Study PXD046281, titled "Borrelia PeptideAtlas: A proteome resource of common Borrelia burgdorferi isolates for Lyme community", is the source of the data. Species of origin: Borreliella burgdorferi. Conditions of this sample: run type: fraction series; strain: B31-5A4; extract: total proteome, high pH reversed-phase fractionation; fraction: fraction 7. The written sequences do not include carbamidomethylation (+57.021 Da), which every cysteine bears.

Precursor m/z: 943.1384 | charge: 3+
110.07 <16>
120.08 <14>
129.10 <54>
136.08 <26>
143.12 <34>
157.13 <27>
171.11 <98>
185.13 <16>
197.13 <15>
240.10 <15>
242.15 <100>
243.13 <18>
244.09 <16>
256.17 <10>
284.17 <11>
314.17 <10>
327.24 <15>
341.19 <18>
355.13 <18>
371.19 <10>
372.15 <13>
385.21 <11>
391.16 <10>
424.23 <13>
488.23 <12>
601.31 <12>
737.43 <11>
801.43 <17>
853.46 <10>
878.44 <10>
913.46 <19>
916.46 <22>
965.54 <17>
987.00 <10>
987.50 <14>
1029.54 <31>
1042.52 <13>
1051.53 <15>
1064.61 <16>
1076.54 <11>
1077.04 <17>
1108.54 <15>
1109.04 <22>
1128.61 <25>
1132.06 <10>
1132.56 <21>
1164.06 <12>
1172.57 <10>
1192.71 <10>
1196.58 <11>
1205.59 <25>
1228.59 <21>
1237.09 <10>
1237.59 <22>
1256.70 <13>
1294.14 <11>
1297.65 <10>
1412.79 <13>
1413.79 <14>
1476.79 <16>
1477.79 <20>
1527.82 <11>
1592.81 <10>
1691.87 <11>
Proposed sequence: VAALEQDQFAYDGYKVIDTVIM[+15.9949]GHK
Confidence: confident
Other contenders: none found
Mods: oxidation on M22
Monoisotopic mass: 2826.3898 Da
Backbone bonds with an ion: 17 of 24
Measured neutral mass: 2826.393 Da
Peaks accounted for: 110.07 is immonium H, 120.08 is immonium F, 129.10 is y1-H2O+, 136.08 is immonium Y, 143.12 is a2+, 157.13 is internal AL-CO, 171.11 is b2+, 185.13 is internal AL, 242.15 is b3+, 243.13 is internal LE, 244.09 is internal QD, 256.17 is internal AAL, 284.17 is y2+, 314.17 is internal ALE, 341.19 is y3+, 371.19 is internal LEQ, 372.15 is internal QDQ, 385.21 is internal AALE, 391.16 is internal DQF, 424.23 is y4-CH4SO+, 488.23 is y4+, 601.31 is y5+, 737.43 is y7-CH4SO+, 801.43 is y7+, 913.46 is y16++, 916.46 is y8+, 965.54 is y9-CH4SO+, 987.00 is y17++, 987.50 is y17++ 13C, 1029.54 is y9+, 1042.52 is y18-NH3++, 1064.61 is y10-CH4SO+, 1076.54 is y19-CH4SO++, 1077.04 is y19-CH4SO++ 13C, 1108.54 is y19++, 1109.04 is y19++ 13C, 1128.61 is y10+, 1164.06 is y20-NH3++, 1172.57 is y20++, 1192.71 is y11-CH4SO+, 1228.59 is y21-NH3++, 1237.09 is y21++, 1237.59 is y21++ 13C, 1256.70 is y11+, 1412.79 is y13-CH4SO+, 1413.79 is y13-CH4SO+ 13C, 1476.79 is y13+, 1477.79 is y13+ 13C, 1527.82 is y14-CH4SO+